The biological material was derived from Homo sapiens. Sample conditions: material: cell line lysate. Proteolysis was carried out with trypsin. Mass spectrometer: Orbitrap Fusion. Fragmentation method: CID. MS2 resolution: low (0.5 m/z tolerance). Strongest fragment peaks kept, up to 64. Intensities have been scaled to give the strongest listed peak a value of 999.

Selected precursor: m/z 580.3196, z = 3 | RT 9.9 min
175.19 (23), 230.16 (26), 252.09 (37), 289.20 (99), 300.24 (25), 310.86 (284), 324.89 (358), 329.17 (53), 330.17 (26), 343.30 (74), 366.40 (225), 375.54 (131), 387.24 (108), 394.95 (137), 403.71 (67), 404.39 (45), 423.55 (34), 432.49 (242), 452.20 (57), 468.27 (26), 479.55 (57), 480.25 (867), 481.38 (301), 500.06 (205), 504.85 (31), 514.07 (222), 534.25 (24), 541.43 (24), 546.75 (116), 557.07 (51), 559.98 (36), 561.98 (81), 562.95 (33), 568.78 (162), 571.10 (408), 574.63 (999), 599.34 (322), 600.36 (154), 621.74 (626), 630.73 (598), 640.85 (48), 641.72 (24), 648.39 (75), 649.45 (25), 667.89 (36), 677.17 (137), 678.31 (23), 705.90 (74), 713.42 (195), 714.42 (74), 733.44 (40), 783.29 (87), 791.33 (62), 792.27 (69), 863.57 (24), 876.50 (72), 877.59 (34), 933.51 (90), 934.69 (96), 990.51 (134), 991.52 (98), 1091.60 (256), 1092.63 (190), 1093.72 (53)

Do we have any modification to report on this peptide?
Yes, the following: a TMT 6/10/11-plex tag on the N-terminus.

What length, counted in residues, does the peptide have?
A total of 14 residues.

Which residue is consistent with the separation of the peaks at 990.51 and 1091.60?
Gap of 101.09 observed, consistent with residue mass 101.05 for threonine (T).

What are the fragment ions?
175.19 [y1 +R]; 387.24 [y3 +LV]; 599.34 [y5 +PD]; 300.24 [y5^2]; 713.42 [y6 +N]; 876.50 [y7 +Y]; 933.51 [y8 +G]; 990.51 [y9 +G]; 1091.60 [y10 +T]; 546.75 [y10^2]; 630.73 [y12^2 +PA]; 343.30 [b1 +[TMT6plex]-I]; 480.25 [b2 +H]; 289.20 [b3^2 +P]; 648.39 [b4 +A]; 324.89 [b4^2]; 375.54 [b5^2 +T]; 403.71 [b6^2 +G]; 863.57 [b7 +G]; 432.49 [b7^2]; 514.07 [b8^2 +Y]; 571.10 [b9^2 +N]; 677.17 [b11^2 +PD]; 733.44 [b12^2 +L]; 783.29 [b13^2 +V]; 366.40 [b5-H2O^2]; 504.85 [b8-H2O^2]; 561.98 [b9-H2O^2]; 667.89 [b11-H2O^2]; 574.63 [parent-H2O^3]; 481.38 [b2 13C]; 600.36 [y5 13C]; 649.45 [b4 13C]; 714.42 [y6 13C]; 877.59 [y7 13C]; 991.52 [y9 13C]; 1092.63 [y10 13C]

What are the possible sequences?
[TMT6plex]-IHPATGGYNPDLVR
Match probability: 0.99

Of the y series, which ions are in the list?
y1, y3, y5, y6, y7, y8, y9, y10 and y12.